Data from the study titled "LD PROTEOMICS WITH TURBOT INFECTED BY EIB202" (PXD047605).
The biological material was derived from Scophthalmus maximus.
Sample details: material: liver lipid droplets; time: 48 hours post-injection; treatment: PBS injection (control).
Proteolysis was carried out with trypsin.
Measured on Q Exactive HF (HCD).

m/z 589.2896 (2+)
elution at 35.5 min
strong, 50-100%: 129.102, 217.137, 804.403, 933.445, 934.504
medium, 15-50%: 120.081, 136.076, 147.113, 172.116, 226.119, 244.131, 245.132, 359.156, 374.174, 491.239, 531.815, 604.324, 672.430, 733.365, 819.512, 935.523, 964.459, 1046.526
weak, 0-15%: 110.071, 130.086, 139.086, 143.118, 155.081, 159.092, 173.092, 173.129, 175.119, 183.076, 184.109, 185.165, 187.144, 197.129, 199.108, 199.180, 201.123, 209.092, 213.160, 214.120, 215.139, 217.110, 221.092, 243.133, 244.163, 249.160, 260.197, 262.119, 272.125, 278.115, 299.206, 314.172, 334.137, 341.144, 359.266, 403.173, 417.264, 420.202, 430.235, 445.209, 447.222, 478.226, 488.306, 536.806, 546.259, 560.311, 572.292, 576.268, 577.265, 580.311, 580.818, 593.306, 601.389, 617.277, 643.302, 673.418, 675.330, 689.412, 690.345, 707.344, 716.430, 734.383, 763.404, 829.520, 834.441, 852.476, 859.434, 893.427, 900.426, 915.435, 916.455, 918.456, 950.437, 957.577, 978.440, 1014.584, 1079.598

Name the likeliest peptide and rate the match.
MLEAELANMR, probability 99%

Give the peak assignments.
a2+	217.137
y8+	933.445
y7+	804.403
b2+	245.132
y5+	604.324
y6+	733.365
y4+	491.239
y9+	1046.526
b3+	374.174
y8-H2O+	915.435
y1+	175.119
y3+	420.202
internal LEA	314.172
b4+	445.209
y3-NH3+	403.173

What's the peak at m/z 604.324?
Ion y5+ is the peak at m/z 604.324: the last 5 residues (LANMR), charge 1+.

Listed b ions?
b2, b3 and b4.

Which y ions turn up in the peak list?
y1, y3, y4, y5, y6, y7, y8 and y9.